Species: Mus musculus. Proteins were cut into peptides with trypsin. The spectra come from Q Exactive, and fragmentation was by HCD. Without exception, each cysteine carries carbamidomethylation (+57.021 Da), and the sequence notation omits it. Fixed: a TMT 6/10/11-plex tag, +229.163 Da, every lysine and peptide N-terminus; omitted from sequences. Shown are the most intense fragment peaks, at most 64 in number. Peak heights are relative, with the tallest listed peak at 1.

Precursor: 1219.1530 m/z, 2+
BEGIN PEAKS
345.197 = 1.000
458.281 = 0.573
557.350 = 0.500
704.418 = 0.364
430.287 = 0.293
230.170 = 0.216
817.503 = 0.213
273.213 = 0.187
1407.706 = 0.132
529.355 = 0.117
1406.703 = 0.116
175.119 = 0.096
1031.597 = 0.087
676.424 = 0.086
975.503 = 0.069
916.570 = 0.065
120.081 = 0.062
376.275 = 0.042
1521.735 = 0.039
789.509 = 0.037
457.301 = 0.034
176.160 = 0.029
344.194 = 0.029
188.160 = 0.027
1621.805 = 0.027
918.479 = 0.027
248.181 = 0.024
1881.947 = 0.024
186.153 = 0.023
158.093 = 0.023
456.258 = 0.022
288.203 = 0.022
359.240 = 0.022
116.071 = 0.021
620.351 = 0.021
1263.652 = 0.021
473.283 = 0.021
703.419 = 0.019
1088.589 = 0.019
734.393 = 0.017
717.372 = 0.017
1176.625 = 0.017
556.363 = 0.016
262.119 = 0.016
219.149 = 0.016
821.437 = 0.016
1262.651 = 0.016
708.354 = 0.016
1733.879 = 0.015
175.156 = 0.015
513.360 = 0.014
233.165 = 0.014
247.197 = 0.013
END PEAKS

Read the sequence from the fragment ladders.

A neutral mass of 2436.291 Da follows from the precursor at m/z 1219.1530 with charge 2+.

y series from the C-terminal end, starting value H2O + H+ (19.018):
y1 175.119: +156.101 = R
y2 288.203: +113.084 = L/I
y3 359.240: +71.037 = A
y4 473.283: +114.043 = N
y5 620.351: +147.068 = F
y6 734.393: +114.042 = N
y8 918.479: +184.086 = a gap that fits P + S (order open)
y9 975.503: +57.024 = G
y10 1088.589: +113.086 = L/I
y12 1262.651: +174.062 = a gap consistent with S + S
y14 1406.703: +144.052 = a gap that fits G + S (order open)
y15 1521.735: +115.032 = D
y17 1733.879: +212.144 = a gap that fits L/I + V (order open)
Difference between MH+ and the last y ion: 703.42 = a gap that this step does not resolve

b series, N-terminal residue first, counted from a proton (1.007):
b1 345.197: +344.190 = D with the terminal +229.16
b2 458.281: +113.084 = L/I
b3 557.350: +99.069 = V
b4 704.418: +147.068 = F
b5 817.503: +113.085 = L/I
b6 916.570: +99.067 = V
b7 1031.597: +115.027 = D

What the steps support is DLVFLVD[144.052][174.062]LG[184.086]NFNALR; they leave the rest open. Read L as L or I.

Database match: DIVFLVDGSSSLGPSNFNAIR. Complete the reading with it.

- GS: calculated 144.053, observed 144.052
- SS: calculated 174.064, observed 174.062
- PS: calculated 184.085, observed 184.086
The peptide's calculated mass is 2436.285 Da.

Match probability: 0.99
Fragment annotation: 120.081 -> immonium F, 158.093 -> y1-NH3, 175.119 -> y1, 230.170 -> cleaved tag, 262.119 -> internal NF, 288.203 -> y2, 345.197 -> b1, 359.240 -> y3, 430.287 -> a2, 456.258 -> y4-NH3, 458.281 -> b2, 473.283 -> y4, 529.355 -> a3, 557.350 -> b3, 620.351 -> y5, 676.424 -> a4, 704.418 -> b4, 717.372 -> y6-NH3, 734.393 -> y6, 789.509 -> a5, 817.503 -> b5, 916.570 -> b6, 918.479 -> y8, 975.503 -> y9, 1031.597 -> b7, 1088.589 -> y10, 1262.651 -> y12, 1263.652 -> y12 isotope, 1406.703 -> y14, 1407.706 -> y14 isotope, 1521.735 -> y15, 1733.879 -> y17